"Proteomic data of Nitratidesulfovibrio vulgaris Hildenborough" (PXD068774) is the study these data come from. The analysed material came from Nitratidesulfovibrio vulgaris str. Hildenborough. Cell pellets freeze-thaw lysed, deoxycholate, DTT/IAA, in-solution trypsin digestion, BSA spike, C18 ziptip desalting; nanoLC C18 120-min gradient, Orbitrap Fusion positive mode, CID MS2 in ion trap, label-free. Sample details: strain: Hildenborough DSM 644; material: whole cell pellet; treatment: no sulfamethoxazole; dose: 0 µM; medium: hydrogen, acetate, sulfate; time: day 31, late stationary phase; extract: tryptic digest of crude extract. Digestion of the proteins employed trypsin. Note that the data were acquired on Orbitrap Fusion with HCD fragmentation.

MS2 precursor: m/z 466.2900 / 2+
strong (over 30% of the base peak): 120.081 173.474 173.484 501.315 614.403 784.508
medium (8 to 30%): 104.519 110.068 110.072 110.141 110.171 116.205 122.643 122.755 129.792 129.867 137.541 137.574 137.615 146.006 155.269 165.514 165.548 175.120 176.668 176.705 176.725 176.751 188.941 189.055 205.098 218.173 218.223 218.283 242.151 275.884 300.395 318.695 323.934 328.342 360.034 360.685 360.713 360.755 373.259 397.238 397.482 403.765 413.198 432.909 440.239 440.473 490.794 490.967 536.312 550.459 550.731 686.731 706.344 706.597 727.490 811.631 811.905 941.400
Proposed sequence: FGLLQVVR, very high
Chemical formula: C44H74N12O10 | Monoisotopic mass: 930.5651 Da | Precursor error: +0.4 ppm | Intensity explained: 33% | Bond coverage: 6 of 7 | Protein: Ribonuclease G (DVU_3055, Q726Q1) | Location: 392-399 | Species: Nitratidesulfovibrio vulgaris
Ion assignments:
- Imm-F, 120.081
- y5, 614.403
- y4, 501.315
- y7, 784.508
- y6, 727.490
- b2, 205.098
- y3, 373.259
- y1, 175.120